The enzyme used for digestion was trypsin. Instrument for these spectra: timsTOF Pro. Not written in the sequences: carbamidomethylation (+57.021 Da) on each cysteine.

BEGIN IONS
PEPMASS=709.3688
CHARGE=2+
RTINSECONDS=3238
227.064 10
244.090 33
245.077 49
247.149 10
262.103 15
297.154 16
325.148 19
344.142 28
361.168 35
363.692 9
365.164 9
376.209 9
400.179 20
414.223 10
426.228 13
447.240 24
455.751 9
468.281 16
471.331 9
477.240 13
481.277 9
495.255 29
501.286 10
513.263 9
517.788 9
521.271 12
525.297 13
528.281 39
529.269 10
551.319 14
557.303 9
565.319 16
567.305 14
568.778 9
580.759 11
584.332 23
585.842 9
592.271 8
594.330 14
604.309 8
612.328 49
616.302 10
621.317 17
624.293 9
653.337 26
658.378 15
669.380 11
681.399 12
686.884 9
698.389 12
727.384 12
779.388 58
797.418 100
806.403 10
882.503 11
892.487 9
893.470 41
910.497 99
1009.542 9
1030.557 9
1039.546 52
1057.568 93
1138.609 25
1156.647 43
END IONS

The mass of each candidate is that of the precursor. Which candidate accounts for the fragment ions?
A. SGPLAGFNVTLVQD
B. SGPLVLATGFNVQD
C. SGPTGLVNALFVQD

The answer is C. b and y ions matched: 5 for A, 4 for B and 11 for C.

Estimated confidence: secure, 99%
Peaks accounted for: [(797.42, "b9"), (910.50, "b10"), (1057.57, "b11"), (1039.55, "b11-H2O"), (245.08, "y2-NH3"), (612.33, "b7"), (1156.65, "b12"), (893.47, "b10-NH3"), (361.17, "y3"), (244.09, "y2-H2O"), (495.26, "b6-H2O"), (344.14, "y3-NH3"), (1138.61, "b12-H2O"), (400.18, "b5"), (325.15, "b4-H2O"), (621.32, "y5"), (468.28, "PTGLV internal"), (262.10, "y2"), (594.33, "b7-H2O"), (882.50, "a10"), (806.40, "y7"), (892.49, "b10-H2O"), (513.26, "b6"), (604.31, "y5-NH3")]